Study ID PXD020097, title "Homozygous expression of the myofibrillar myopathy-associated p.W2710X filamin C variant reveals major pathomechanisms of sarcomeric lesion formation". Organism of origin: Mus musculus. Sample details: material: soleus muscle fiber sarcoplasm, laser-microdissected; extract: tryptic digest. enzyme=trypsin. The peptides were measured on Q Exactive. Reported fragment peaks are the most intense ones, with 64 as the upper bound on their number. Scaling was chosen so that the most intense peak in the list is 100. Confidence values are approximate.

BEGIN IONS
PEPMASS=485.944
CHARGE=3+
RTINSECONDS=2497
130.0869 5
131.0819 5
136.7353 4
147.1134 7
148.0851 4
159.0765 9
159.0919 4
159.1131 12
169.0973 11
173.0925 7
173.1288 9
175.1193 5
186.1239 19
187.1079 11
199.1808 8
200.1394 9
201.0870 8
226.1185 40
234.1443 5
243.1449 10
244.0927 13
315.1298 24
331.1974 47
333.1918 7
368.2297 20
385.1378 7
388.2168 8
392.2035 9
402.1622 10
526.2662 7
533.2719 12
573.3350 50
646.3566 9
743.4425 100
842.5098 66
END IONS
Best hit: VSAENIVGIGK[Carbamidomethyl]PSK
Confidence: 75%
Not ruled out: other, 25%
Peak labels: 130.09 -> y1-17, 131.08 -> internal SA-28, 147.11 -> y1, 159.08 -> internal SA, 159.11 -> a2, 169.10 -> b2-18, 173.09 -> internal AE-28, 187.11 -> b2, 201.09 -> internal AE, 234.14 -> y2, 243.14 -> internal GK[Carbamidomethyl], 244.09 -> internal EN, 315.13 -> internal AEN, 331.20 -> y3, 402.16 -> internal SAEN, 573.34 -> y5, 646.36 -> b13-18(2+), 743.44 -> y7, 842.51 -> y8